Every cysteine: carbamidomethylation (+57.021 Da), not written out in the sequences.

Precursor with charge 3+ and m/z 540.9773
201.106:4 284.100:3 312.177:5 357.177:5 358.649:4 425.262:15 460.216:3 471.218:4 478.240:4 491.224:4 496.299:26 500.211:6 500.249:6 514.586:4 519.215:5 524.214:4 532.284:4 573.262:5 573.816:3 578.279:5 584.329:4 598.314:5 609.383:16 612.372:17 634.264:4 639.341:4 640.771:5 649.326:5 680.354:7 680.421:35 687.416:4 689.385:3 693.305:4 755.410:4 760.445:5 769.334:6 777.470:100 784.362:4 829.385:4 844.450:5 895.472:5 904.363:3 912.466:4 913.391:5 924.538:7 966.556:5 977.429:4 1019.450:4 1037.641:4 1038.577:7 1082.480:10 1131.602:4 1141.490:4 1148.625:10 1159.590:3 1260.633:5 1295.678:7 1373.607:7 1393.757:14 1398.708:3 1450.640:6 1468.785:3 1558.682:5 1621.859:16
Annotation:
y2	312.18
y3	425.26
y4	496.30
y5	609.38
y6	680.42
y7	777.47
y8	924.54
y9	1038.58
y11	1295.68
b7	844.45
y7-NH3	760.45
y11-H2O²⁺	639.34
b6-NH3	680.35
internal VEQ	357.18
internal VEQN	471.22
internal EQNF	519.22
Call: LLVEQNFPAIAIHR
Conf.: 0.99
Close rivals: n/a
PTMs: none; Elemental formula: C75H121N21O19; Theoretical neutral mass: 1619.9148 Da; Precursor error: -2.9 ppm; Share of listed intensity explained: 50%; Backbone bonds with an ion: 9 of 13; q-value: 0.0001; Termini: one end was not made by the enzyme; Residues the ladder does not order: L1-V3, E4-Q5, H13-R14

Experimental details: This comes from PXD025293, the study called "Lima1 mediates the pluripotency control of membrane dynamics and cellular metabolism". Biological source: Mus musculus. Experimental condition: treatment: proximity-dependent biotinylation of Lima1 interactors; extract: anti-biotin antibody enrichment of biotinylated peptides. The sample was digested using trypsin. Which instrument? timsTOF Pro. Fragment m/z values are singly charged equivalents where a charge could be assigned, and as recorded otherwise.